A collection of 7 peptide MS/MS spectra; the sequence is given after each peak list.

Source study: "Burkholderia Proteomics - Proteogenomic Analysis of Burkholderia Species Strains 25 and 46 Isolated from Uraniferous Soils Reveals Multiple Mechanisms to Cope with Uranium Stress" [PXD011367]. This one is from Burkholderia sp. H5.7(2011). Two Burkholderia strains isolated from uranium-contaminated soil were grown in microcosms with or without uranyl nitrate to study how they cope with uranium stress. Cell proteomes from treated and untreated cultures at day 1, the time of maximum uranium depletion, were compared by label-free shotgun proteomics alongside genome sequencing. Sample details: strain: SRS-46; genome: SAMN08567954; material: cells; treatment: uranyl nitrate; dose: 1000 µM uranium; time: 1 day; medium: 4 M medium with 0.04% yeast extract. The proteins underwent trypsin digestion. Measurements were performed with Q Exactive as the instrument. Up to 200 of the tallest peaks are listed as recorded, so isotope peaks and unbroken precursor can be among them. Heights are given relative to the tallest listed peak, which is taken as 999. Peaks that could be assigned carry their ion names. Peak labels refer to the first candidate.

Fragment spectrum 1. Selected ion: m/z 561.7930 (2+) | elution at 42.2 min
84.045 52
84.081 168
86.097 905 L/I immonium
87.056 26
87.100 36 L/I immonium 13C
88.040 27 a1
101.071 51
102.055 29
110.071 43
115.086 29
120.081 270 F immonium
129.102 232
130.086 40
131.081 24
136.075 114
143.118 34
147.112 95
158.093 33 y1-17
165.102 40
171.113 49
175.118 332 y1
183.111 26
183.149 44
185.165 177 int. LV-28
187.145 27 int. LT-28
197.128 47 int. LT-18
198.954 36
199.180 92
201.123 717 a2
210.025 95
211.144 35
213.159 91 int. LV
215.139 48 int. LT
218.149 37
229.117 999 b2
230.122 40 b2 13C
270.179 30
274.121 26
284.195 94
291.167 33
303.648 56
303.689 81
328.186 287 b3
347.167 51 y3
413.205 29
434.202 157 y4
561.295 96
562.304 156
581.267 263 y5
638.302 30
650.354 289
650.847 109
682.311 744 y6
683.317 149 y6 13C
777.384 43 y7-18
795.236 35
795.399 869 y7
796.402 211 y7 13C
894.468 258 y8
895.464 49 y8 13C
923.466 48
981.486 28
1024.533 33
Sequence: DLVLTFSGDR
Confidence: very strong
Lower-ranked matches: none
PTMs: none; Error: -0.2 ppm; Protein: Outer membrane protein assembly factor BamE (bamE, A0AA40RAI9); Observed mass: 1121.571 Da

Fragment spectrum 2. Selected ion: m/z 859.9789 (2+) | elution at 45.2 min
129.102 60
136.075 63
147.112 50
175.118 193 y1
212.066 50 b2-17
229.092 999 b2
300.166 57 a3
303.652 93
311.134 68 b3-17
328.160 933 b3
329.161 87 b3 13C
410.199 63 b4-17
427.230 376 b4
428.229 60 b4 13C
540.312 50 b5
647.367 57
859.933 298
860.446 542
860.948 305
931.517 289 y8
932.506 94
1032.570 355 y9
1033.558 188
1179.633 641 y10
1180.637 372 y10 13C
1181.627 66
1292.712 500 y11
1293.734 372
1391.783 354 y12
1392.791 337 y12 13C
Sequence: NNVVIFTGELESLKR
Confidence: very strong
Lower-ranked matches: none
PTMs: none; Error: +4.0 ppm; Observed mass: 1717.943 Da

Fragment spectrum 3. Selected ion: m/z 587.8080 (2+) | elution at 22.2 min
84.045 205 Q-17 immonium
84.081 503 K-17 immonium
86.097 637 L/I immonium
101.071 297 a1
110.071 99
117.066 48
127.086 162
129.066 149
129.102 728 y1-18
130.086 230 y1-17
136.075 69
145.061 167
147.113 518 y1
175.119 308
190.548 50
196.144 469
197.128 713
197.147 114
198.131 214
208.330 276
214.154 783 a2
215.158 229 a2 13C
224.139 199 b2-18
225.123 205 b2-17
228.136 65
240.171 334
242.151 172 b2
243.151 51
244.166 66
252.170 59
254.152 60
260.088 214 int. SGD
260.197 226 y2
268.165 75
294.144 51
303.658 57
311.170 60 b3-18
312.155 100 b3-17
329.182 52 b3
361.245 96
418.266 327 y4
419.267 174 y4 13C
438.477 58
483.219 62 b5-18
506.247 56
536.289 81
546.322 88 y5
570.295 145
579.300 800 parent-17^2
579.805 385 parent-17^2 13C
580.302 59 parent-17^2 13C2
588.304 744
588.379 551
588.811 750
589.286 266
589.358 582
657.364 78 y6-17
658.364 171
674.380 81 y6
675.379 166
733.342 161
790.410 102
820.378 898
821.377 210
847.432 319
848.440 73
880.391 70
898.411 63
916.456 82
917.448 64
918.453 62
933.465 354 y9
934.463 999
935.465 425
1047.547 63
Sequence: QLSGDQQASLK
Confidence: very strong
Lower-ranked matches: none
PTMs: none; Error: +2.1 ppm; Observed mass: 1173.601 Da

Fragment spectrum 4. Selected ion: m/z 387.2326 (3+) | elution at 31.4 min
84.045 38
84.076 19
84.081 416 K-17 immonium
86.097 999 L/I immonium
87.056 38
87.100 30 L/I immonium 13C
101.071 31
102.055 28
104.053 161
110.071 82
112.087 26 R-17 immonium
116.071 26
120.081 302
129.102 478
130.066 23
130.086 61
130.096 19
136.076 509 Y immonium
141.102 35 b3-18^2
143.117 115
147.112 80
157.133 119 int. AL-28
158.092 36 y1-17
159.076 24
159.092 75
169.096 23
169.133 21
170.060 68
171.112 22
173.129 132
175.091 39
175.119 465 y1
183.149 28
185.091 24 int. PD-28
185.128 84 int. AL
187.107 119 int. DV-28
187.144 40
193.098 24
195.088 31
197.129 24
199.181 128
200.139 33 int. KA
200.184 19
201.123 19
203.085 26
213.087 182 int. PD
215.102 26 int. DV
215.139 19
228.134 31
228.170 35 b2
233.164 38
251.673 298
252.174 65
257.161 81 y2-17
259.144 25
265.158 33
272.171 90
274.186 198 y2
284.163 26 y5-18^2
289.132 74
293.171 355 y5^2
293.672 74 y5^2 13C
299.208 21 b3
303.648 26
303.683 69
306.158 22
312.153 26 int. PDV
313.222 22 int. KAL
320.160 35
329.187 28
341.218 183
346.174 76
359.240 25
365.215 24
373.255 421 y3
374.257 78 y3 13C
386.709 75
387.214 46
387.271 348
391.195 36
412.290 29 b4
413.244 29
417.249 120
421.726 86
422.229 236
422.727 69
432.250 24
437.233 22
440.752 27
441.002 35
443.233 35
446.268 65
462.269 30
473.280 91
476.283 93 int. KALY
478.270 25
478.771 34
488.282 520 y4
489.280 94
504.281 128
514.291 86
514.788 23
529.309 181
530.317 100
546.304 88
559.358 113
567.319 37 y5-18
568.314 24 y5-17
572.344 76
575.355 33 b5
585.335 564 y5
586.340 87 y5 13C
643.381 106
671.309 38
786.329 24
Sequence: VKALYPDVVR
Confidence: very strong
Lower-ranked matches: none
PTMs: none; Error: -0.1 ppm; Observed mass: 1158.676 Da

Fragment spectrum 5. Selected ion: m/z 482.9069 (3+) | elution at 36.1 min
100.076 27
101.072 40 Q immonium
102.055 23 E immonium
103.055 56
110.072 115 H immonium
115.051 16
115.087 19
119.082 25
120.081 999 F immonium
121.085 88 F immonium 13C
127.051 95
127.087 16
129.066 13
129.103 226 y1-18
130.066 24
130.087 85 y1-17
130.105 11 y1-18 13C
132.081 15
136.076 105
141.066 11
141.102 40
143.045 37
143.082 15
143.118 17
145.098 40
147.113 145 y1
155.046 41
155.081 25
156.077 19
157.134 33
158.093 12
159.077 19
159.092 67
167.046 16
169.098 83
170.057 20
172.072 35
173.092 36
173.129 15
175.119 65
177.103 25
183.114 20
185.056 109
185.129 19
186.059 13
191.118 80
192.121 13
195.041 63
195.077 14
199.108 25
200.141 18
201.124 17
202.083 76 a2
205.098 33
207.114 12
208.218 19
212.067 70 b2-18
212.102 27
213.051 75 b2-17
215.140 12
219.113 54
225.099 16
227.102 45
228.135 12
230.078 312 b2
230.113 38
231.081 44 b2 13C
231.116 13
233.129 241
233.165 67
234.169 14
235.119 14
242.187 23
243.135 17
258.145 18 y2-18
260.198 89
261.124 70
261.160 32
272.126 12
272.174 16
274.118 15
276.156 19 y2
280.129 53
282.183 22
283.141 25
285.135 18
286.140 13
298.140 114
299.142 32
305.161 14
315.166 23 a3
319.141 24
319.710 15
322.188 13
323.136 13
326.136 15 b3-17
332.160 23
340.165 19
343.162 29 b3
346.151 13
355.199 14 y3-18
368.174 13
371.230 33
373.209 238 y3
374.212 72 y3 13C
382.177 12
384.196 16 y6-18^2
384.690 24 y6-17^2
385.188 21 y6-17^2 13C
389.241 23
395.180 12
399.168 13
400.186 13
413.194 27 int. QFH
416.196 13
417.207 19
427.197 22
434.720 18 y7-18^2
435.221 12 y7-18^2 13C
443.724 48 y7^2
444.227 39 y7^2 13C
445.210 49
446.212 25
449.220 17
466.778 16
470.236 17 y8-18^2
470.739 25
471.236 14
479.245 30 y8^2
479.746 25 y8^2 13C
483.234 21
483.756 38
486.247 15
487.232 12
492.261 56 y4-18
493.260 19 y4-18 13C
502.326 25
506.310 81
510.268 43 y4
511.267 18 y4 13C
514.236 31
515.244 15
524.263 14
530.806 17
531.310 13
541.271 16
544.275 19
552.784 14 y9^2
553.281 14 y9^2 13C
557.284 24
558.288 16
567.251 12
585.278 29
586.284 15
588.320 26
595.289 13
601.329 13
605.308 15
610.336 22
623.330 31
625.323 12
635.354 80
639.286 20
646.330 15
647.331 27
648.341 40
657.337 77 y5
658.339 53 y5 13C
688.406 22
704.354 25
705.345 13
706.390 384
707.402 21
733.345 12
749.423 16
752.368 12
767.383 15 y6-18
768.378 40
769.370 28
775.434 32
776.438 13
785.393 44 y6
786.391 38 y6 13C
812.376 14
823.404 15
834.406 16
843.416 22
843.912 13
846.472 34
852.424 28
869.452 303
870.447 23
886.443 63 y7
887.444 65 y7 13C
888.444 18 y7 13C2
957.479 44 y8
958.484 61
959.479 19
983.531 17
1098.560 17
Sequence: DNLFATQFHPEK
Confidence: very strong
Lower-ranked matches: none
PTMs: none; Error: +3.4 ppm; Observed mass: 1445.699 Da

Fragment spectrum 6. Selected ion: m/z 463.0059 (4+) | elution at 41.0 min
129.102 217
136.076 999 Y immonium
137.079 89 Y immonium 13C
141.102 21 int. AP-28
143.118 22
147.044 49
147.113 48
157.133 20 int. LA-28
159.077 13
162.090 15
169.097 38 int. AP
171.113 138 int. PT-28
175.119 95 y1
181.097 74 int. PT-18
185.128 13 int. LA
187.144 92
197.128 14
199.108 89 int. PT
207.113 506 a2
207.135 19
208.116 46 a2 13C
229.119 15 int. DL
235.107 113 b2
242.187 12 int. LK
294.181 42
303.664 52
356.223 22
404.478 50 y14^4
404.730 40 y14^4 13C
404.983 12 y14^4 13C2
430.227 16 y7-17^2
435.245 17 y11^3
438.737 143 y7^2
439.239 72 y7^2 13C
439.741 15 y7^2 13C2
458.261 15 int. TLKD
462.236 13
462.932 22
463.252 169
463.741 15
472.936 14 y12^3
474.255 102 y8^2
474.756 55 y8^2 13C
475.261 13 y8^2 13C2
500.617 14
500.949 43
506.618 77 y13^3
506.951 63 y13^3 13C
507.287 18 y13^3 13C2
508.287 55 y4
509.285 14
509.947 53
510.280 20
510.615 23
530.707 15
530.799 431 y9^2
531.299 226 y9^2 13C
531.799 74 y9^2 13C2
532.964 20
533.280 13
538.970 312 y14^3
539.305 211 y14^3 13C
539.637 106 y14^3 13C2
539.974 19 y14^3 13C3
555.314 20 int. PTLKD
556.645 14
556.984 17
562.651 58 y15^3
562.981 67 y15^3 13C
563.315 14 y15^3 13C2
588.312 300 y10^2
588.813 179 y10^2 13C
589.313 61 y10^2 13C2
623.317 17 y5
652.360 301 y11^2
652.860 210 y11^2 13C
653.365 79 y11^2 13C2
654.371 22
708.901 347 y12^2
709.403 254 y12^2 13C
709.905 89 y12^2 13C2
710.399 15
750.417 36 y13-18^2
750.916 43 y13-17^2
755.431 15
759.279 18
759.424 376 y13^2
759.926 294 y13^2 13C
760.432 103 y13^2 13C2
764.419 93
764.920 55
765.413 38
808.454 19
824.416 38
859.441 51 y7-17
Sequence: YAPTLKDLAPRDFVSR
Confidence: very strong
Lower-ranked matches: none
PTMs: none; Error: +2.8 ppm; Observed mass: 1847.994 Da

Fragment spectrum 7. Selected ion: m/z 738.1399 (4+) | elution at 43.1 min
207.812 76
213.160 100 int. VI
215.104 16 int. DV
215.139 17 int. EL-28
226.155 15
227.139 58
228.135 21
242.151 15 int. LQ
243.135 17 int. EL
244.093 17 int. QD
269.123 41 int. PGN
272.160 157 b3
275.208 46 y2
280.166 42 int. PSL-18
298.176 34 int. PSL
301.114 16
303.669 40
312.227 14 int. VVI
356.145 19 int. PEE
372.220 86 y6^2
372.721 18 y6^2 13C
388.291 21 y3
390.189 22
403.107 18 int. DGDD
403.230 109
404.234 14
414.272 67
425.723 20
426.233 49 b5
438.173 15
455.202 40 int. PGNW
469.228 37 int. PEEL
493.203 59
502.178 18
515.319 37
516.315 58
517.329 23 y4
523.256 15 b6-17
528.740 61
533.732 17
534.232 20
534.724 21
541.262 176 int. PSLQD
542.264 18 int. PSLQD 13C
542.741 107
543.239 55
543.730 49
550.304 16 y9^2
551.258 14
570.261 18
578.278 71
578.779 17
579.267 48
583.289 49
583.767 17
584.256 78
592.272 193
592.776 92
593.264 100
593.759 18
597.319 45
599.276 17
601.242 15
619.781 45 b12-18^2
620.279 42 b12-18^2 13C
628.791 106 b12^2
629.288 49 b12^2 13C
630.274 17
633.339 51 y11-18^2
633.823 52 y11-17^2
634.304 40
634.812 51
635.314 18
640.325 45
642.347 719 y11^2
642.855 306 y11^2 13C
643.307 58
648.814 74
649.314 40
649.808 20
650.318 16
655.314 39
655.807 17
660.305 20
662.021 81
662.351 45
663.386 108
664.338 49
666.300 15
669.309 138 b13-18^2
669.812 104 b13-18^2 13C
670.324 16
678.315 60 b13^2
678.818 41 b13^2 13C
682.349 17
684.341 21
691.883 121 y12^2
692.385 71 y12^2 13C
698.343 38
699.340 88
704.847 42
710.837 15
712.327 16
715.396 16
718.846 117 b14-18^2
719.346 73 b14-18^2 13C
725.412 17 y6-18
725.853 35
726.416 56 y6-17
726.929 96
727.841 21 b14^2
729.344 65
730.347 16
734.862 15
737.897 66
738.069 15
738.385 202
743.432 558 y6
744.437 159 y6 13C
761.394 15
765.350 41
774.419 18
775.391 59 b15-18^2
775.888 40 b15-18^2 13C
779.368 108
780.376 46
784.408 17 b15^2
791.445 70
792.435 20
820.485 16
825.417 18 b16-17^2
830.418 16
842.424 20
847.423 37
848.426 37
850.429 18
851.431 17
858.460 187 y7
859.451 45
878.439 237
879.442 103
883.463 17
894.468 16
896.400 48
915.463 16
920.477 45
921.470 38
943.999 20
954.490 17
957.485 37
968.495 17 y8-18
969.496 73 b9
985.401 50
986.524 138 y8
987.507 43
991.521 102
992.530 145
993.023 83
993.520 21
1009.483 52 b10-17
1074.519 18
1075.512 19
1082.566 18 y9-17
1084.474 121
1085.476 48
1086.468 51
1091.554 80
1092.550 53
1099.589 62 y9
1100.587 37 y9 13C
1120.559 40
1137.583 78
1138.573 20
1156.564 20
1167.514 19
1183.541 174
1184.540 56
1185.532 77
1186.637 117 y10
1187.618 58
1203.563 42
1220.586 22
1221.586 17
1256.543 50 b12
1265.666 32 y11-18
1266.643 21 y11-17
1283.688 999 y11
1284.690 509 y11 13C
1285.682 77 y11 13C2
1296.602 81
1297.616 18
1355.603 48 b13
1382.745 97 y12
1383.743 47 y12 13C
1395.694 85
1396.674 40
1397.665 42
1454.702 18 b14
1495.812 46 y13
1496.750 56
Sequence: VATPGNWKDGDDVVIVPSLQDPEELKK
Confidence: very strong
Lower-ranked matches: none
PTMs: none; Error: +5.9 ppm; Observed mass: 2948.530 Da
Probable second peptide in the scan: LGEHNIDVLEGNEQFINAAK (3+, m/z 737.71): y4 403.230, y5 516.315, b5 551.258, y6 663.386, b7 779.368, y7 791.445, b8 878.439, b9 991.521, y10 1091.554, b10 1120.559, y11 1220.586